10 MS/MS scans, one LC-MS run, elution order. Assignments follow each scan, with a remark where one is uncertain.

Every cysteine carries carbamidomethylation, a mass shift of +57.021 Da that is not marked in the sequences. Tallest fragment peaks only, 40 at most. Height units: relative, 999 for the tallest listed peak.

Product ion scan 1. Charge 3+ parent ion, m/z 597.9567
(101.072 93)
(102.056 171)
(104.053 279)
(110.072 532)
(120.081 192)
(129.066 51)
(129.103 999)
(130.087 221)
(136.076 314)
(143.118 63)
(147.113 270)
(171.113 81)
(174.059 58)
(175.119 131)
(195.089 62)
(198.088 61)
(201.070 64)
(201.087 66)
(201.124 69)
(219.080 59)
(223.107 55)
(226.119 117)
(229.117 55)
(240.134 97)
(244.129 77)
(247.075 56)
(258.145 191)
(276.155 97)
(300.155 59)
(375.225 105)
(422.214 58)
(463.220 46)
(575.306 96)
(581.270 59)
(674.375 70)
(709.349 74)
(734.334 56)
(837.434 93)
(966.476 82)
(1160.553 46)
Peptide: MDKSAVGHEYVAEVEK [almost certain, 99%]
Molecular formula: C77H122N20O27S
Identified fragments:
(101.072 93) <?>
(102.056 171) <imm(E)>
(104.053 279) <imm(M)>
(110.072 532) <imm(H)>
(120.081 192) <?>
(129.066 51) <?>
(129.103 999) <y1-H2O>
(130.087 221) <y1-NH3>
(136.076 314) <imm(Y)>
(143.118 63) <int(AV-CO)>
(147.113 270) <y1>
(171.113 81) <int(AV)>
(174.059 58) <?>
(175.119 131) <?>
(195.089 62) <int(GH)>
(198.088 61) <?>
(201.070 64) <?>
(201.087 66) <int(AE)>
(201.124 69) <int(EV-CO)>
(219.080 59) <a2>
(223.107 55) <?>
(226.119 117) <?>
(229.117 55) <int(EV)>
(240.134 97) <?>
(244.129 77) <int(DK)>
(247.075 56) <b2>
(258.145 191) <y2-H2O>
(276.155 97) <y2>
(300.155 59) <int(VAE)>
(375.225 105) <y3>
(422.214 58) <?>
(463.220 46) <int(EYVA)>
(575.306 96) <y5>
(581.270 59) <?>
(674.375 70) <y6>
(709.349 74) <y13(2+)>
(734.334 56) <?>
(837.434 93) <y7>
(966.476 82) <y8>
(1160.553 46) <y10>

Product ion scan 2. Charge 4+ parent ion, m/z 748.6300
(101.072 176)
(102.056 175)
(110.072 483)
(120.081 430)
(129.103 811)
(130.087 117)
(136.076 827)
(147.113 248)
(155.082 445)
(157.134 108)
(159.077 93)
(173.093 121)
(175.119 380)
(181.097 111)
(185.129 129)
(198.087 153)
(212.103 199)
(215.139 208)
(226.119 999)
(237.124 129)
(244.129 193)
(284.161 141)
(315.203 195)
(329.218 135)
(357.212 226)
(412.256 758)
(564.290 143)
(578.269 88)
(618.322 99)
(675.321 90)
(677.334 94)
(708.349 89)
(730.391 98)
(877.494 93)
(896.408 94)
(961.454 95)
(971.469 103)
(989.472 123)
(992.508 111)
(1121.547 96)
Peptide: ATALVGTGAPGHPQASPGAASAEN[+0.9840]GGTHLPPAK [highly likely, 90%]
Molecular formula: C128H203N39O44
Identified fragments:
(101.072 176) <imm(Q)>
(102.056 175) <imm(E)>
(110.072 483) <imm(H)>
(120.081 430) <?>
(129.103 811) <y1-H2O>
(130.087 117) <y1-NH3>
(136.076 827) <?>
(147.113 248) <y1>
(155.082 445) <b2-H2O>
(157.134 108) <int(AL-CO)>
(159.077 93) <int(GT)>
(173.093 121) <b2>
(175.119 380) <?>
(181.097 111) <?>
(185.129 129) <int(AL)>
(198.087 153) <?>
(212.103 199) <?>
(215.139 208) <?>
(226.119 999) <b3-H2O>
(237.124 129) <?>
(244.129 193) <b3>
(284.161 141) <?>
(315.203 195) <y3>
(329.218 135) <a4>
(357.212 226) <b4>
(412.256 758) <y4>
(564.290 143) <?>
(578.269 88) <?>
(618.322 99) <?>
(675.321 90) <?>
(677.334 94) <?>
(708.349 89) <?>
(730.391 98) <?>
(877.494 93) <y9>
(896.408 94) <?>
(961.454 95) <?>
(971.469 103) <y21-NH3(2+)>
(989.472 123) <?>
(992.508 111) <y10>
(1121.547 96) <y11>

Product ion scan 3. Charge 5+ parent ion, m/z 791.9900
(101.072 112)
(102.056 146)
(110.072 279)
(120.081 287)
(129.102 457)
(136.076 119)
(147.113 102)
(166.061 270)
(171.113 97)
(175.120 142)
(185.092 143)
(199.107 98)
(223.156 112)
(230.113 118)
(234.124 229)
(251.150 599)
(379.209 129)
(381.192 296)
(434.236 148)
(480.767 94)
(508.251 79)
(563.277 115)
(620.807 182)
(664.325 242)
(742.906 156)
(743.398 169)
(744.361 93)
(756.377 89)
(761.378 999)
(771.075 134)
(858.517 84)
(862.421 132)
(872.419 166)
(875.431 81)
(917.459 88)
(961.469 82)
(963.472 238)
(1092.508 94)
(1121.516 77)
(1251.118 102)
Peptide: IHQEVFSSCHRKPDAKPEN[+0.9840]FITQIETTPTETASR [about even, 50%]; or IHQEVFSSCHRKPDAKPENFITQ[+0.9840]IETTPTETASR [less likely, 30%]
Positional isomers that this scan does not fully resolve.
Identified fragments, assuming the first:
(101.072 112) <imm(Q)>
(102.056 146) <imm(E)>
(110.072 279) <imm(H)>
(120.081 287) <imm(F)>
(129.102 457) <?>
(136.076 119) <?>
(147.113 102) <?>
(166.061 270) <?>
(171.113 97) <int(TP-CO)>
(175.120 142) <y1>
(185.092 143) <?>
(199.107 98) <int(TP)>
(223.156 112) <a2>
(230.113 118) <int(TQ)>
(234.124 229) <?>
(251.150 599) <b2>
(379.209 129) <b3>
(381.192 296) <y7(2+)>
(434.236 148) <y4>
(480.767 94) <?>
(508.251 79) <b4>
(563.277 115) <y5>
(620.807 182) <?>
(664.325 242) <y6>
(742.906 156) <?>
(743.398 169) <?>
(744.361 93) <?>
(756.377 89) <?>
(761.378 999) <y7>
(771.075 134) <?>
(858.517 84) <?>
(862.421 132) <y8>
(872.419 166) <?>
(875.431 81) <?>
(917.459 88) <?>
(961.469 82) <?>
(963.472 238) <y9>
(1092.508 94) <y10>
(1121.516 77) <?>
(1251.118 102) <?>

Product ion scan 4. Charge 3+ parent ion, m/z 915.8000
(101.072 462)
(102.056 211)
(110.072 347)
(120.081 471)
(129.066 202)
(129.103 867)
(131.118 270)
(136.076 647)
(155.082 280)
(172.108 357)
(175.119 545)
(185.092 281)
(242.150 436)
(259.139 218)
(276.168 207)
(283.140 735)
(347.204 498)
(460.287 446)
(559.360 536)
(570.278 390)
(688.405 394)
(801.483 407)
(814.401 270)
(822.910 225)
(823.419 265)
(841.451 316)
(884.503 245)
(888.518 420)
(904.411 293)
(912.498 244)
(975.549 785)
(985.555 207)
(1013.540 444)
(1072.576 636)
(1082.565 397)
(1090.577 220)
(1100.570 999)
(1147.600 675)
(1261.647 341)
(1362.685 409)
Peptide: LQLDRSQATSPGQTNGDSSLEVLATR picked at isotope +1 [highly likely, 90%]
Molecular formula: C112H190N36O44
Identified fragments:
(101.072 462) <imm(Q)>
(102.056 211) <imm(E)>
(110.072 347) <?>
(120.081 471) <?>
(129.066 202) <?>
(129.103 867) <?>
(131.118 270) <?>
(136.076 647) <?>
(155.082 280) <int(PG)>
(172.108 357) <?>
(175.119 545) <y1>
(185.092 281) <int(SP)>
(242.150 436) <b2>
(259.139 218) <y2-NH3>
(276.168 207) <y2>
(283.140 735) <int(PGQ)>
(347.204 498) <y3>
(460.287 446) <y4>
(559.360 536) <y5>
(570.278 390) <?>
(688.405 394) <y6>
(801.483 407) <y7>
(814.401 270) <y16-NH3(2+)>
(822.910 225) <y16(2+)>
(823.419 265) <y16(2+) iso1>
(841.451 316) <b7>
(884.503 245) <a8>
(888.518 420) <y8>
(904.411 293) <?>
(912.498 244) <b8>
(975.549 785) <y9>
(985.555 207) <?>
(1013.540 444) <b9>
(1072.576 636) <y10-H2O>
(1082.565 397) <b10-H2O>
(1090.577 220) <y10>
(1100.570 999) <b10>
(1147.600 675) <y11>
(1261.647 341) <y12>
(1362.685 409) <y13>

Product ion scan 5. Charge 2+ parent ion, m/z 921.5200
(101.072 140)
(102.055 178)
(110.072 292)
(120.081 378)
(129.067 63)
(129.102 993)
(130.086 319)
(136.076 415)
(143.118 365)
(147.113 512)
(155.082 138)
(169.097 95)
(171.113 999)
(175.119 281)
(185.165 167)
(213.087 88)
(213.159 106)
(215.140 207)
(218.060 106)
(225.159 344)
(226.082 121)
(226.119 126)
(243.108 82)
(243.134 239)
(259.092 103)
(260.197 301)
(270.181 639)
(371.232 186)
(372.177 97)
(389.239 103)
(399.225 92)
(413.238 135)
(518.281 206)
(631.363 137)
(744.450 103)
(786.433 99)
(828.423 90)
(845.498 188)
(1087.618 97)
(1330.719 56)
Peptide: VAVLENQNKTLIEELK picked at isotope +1 [about even, 40%]; or VAVLENQ[+0.9840]NKTLIEELK [less likely, 25%]; or VAVLEN[+0.9840]QNKTLIEELK [less likely, 25%]
Identified fragments, assuming the first:
(101.072 140) <imm(Q)>
(102.055 178) <imm(E)>
(110.072 292) <?>
(120.081 378) <?>
(129.067 63) <?>
(129.102 993) <y1-H2O>
(130.086 319) <y1-NH3>
(136.076 415) <?>
(143.118 365) <a2>
(147.113 512) <y1>
(155.082 138) <?>
(169.097 95) <?>
(171.113 999) <b2>
(175.119 281) <?>
(185.165 167) <int(VL-CO)>
(213.087 88) <?>
(213.159 106) <int(VL)>
(215.140 207) <int(TL)>
(218.060 106) <?>
(225.159 344) <?>
(226.082 121) <?>
(226.119 126) <?>
(243.108 82) <int(NQ)>
(243.134 239) <int(LE)>
(259.092 103) <int(EE)>
(260.197 301) <y2>
(270.181 639) <b3>
(371.232 186) <y3-H2O>
(372.177 97) <int(IEE)>
(389.239 103) <y3>
(399.225 92) <?>
(413.238 135) <int(AVLE)>
(518.281 206) <y4>
(631.363 137) <y5>
(744.450 103) <y6>
(786.433 99) <y13(2+)>
(828.423 90) <?>
(845.498 188) <y7>
(1087.618 97) <?>
(1330.719 56) <?>

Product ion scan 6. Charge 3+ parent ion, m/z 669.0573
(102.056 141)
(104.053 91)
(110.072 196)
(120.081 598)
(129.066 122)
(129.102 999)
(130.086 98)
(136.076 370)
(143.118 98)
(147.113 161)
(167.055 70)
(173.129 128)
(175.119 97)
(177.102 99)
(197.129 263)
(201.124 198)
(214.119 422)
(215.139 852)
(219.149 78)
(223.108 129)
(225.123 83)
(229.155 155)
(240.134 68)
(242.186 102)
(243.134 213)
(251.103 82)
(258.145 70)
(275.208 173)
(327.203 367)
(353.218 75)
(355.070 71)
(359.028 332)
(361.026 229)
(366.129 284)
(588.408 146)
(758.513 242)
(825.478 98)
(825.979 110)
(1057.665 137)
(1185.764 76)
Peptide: EIISYDVKDAIGISLLKK [highly likely, 90%]
Molecular formula: C92H157N21O28
Identified fragments:
(102.056 141) <a1>
(104.053 91) <?>
(110.072 196) <?>
(120.081 598) <?>
(129.066 122) <?>
(129.102 999) <y1-H2O>
(130.086 98) <y1-NH3>
(136.076 370) <imm(Y)>
(143.118 98) <?>
(147.113 161) <y1>
(167.055 70) <?>
(173.129 128) <?>
(175.119 97) <?>
(177.102 99) <?>
(197.129 263) <?>
(201.124 198) <?>
(214.119 422) <?>
(215.139 852) <a2>
(219.149 78) <?>
(223.108 129) <?>
(225.123 83) <b2-H2O>
(229.155 155) <?>
(240.134 68) <int(GIS-H2O)>
(242.186 102) <?>
(243.134 213) <b2>
(251.103 82) <?>
(258.145 70) <int(GIS)>
(275.208 173) <y2>
(327.203 367) <?>
(353.218 75) <?>
(355.070 71) <?>
(359.028 332) <?>
(361.026 229) <?>
(366.129 284) <int(SYD)>
(588.408 146) <y5>
(758.513 242) <y7>
(825.478 98) <y15(2+)>
(825.979 110) <y15(2+) iso1>
(1057.665 137) <y10>
(1185.764 76) <y11>

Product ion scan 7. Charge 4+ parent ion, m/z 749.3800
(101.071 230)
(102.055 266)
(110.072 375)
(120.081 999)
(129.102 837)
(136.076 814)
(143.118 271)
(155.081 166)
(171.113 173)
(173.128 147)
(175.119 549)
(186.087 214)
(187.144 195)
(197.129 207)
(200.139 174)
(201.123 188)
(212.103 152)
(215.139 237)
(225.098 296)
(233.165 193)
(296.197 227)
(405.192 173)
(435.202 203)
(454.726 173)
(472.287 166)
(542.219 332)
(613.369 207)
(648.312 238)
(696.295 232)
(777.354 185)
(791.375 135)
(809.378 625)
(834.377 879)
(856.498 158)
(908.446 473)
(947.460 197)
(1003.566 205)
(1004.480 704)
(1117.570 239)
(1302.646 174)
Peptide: SHSTEPGLVLTLGQGDVGQLGLGENVMER picked at isotope +1 [highly likely, 85%]
Molecular formula: C126H209N37O45S
Identified fragments:
(101.071 230) <imm(Q)>
(102.055 266) <imm(E)>
(110.072 375) <imm(H)>
(120.081 999) <?>
(129.102 837) <?>
(136.076 814) <?>
(143.118 271) <int(GL-CO)>
(155.081 166) <int(PG)>
(171.113 173) <int(GL)>
(173.128 147) <?>
(175.119 549) <y1>
(186.087 214) <int(GQ)>
(187.144 195) <int(LT-CO)>
(197.129 207) <int(LT-H2O)>
(200.139 174) <?>
(201.123 188) <?>
(212.103 152) <?>
(215.139 237) <int(LT)>
(225.098 296) <b2>
(233.165 193) <?>
(296.197 227) <?>
(405.192 173) <b8(2+)>
(435.202 203) <y3>
(454.726 173) <b9(2+)>
(472.287 166) <?>
(542.219 332) <b5>
(613.369 207) <?>
(648.312 238) <y5>
(696.295 232) <b7>
(777.354 185) <y6>
(791.375 135) <b8-H2O>
(809.378 625) <b8>
(834.377 879) <y7>
(856.498 158) <?>
(908.446 473) <b9>
(947.460 197) <y8>
(1003.566 205) <?>
(1004.480 704) <y9>
(1117.570 239) <y10>
(1302.646 174) <y12>

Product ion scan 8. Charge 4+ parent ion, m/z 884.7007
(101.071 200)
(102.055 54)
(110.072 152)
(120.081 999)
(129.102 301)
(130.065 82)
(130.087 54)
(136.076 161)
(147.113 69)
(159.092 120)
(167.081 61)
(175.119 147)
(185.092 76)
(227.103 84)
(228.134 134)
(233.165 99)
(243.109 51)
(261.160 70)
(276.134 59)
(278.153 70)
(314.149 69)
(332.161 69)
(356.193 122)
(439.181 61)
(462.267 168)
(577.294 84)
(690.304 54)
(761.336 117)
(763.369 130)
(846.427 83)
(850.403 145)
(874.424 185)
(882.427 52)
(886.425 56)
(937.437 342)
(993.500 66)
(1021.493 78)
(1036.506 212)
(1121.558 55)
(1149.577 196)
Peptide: LNQPPEDGISSVKFSPNTSQFLLVSSWDTSVR [highly likely, 90%]
Molecular formula: C157H243N41O52
Identified fragments:
(101.071 200) <imm(Q)>
(102.055 54) <imm(E)>
(110.072 152) <?>
(120.081 999) <imm(F)>
(129.102 301) <?>
(130.065 82) <?>
(130.087 54) <?>
(136.076 161) <?>
(147.113 69) <?>
(159.092 120) <imm(W)>
(167.081 61) <int(SP-H2O)>
(175.119 147) <y1>
(185.092 76) <int(SP)>
(227.103 84) <int(PE)>
(228.134 134) <b2>
(233.165 99) <int(FL-CO)>
(243.109 51) <int(NQ)>
(261.160 70) <int(FL)>
(276.134 59) <int(QF)>
(278.153 70) <?>
(314.149 69) <int(FSP-H2O)>
(332.161 69) <int(FSP)>
(356.193 122) <b3>
(439.181 61) <int(PPED)>
(462.267 168) <y4>
(577.294 84) <y5>
(690.304 54) <?>
(761.336 117) <?>
(763.369 130) <y6>
(846.427 83) <?>
(850.403 145) <y7>
(874.424 185) <?>
(882.427 52) <?>
(886.425 56) <?>
(937.437 342) <y8>
(993.500 66) <?>
(1021.493 78) <?>
(1036.506 212) <y9>
(1121.558 55) <?>
(1149.577 196) <?>

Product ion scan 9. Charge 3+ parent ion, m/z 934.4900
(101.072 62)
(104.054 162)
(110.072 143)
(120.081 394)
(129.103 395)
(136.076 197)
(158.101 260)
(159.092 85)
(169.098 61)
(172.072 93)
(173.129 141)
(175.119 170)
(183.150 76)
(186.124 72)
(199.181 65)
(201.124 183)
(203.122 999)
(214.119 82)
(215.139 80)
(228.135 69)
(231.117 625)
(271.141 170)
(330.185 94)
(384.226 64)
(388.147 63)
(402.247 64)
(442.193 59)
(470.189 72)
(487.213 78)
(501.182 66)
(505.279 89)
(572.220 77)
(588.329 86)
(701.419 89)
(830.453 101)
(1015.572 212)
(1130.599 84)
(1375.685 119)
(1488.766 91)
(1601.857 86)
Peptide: MVVTGDNVGNVILLNMDGKELWNLR picked at isotope +1 [highly likely, 90%]
Molecular formula: C122H202N34O37S2
Identified fragments:
(101.072 62) <?>
(104.054 162) <imm(M)>
(110.072 143) <?>
(120.081 394) <?>
(129.103 395) <?>
(136.076 197) <?>
(158.101 260) <?>
(159.092 85) <imm(W)>
(169.098 61) <?>
(172.072 93) <int(GN)>
(173.129 141) <int(VT-CO)>
(175.119 170) <y1>
(183.150 76) <?>
(186.124 72) <int(GK)>
(199.181 65) <?>
(201.124 183) <int(VT)>
(203.122 999) <a2>
(214.119 82) <int(NV)>
(215.139 80) <?>
(228.135 69) <int(LN)>
(231.117 625) <b2>
(271.141 170) <int(NVG)>
(330.185 94) <b3>
(384.226 64) <int(GNVI)>
(388.147 63) <int(TGDN)>
(402.247 64) <y3>
(442.193 59) <?>
(470.189 72) <?>
(487.213 78) <?>
(501.182 66) <?>
(505.279 89) <?>
(572.220 77) <?>
(588.329 86) <y4>
(701.419 89) <?>
(830.453 101) <y6>
(1015.572 212) <y8>
(1130.599 84) <y9>
(1375.685 119) <y11>
(1488.766 91) <y12>
(1601.857 86) <y13>

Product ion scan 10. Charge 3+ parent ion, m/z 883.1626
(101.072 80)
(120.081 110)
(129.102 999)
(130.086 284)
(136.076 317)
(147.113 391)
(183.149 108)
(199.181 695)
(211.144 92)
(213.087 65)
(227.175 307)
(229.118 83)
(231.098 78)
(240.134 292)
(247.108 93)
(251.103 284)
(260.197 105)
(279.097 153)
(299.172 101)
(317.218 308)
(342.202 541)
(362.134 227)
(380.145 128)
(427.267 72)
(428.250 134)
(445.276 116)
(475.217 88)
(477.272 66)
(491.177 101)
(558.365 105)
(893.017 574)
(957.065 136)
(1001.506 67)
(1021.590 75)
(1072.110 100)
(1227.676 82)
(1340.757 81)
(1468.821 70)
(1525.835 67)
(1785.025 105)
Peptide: LLDYTEKPLYENLRDILLQGLK [almost certain, 99%]
Molecular formula: C122H199N29O36
Identified fragments:
(101.072 80) <imm(Q)>
(120.081 110) <?>
(129.102 999) <y1-H2O>
(130.086 284) <y1-NH3>
(136.076 317) <imm(Y)>
(147.113 391) <y1>
(183.149 108) <int(PL-CO)>
(199.181 695) <a2>
(211.144 92) <int(PL)>
(213.087 65) <int(TE-H2O)>
(227.175 307) <b2>
(229.118 83) <int(LD)>
(231.098 78) <int(TE)>
(240.134 292) <?>
(247.108 93) <?>
(251.103 284) <int(DY-CO)>
(260.197 105) <y2>
(279.097 153) <int(DY)>
(299.172 101) <int(LQG)>
(317.218 308) <y3>
(342.202 541) <b3>
(362.134 227) <int(DYT-H2O)>
(380.145 128) <int(DYT)>
(427.267 72) <y4-H2O>
(428.250 134) <y4-NH3>
(445.276 116) <y4>
(475.217 88) <?>
(477.272 66) <?>
(491.177 101) <?>
(558.365 105) <y5>
(893.017 574) <y15(2+)>
(957.065 136) <y16(2+)>
(1001.506 67) <?>
(1021.590 75) <y17(2+)>
(1072.110 100) <y18(2+)>
(1227.676 82) <?>
(1340.757 81) <?>
(1468.821 70) <?>
(1525.835 67) <?>
(1785.025 105) <y15>

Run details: Species of origin: Homo sapiens. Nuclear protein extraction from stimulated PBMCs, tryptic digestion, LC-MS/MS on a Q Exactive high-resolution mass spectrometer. Conditions of this sample: material: peripheral blood mononuclear cells; treatment: inflammatory stimulation; extract: nuclear proteins; method: Q Exactive LC-MS/MS. The proteins had been digested by trypsin. Fragmentation was done with HCD.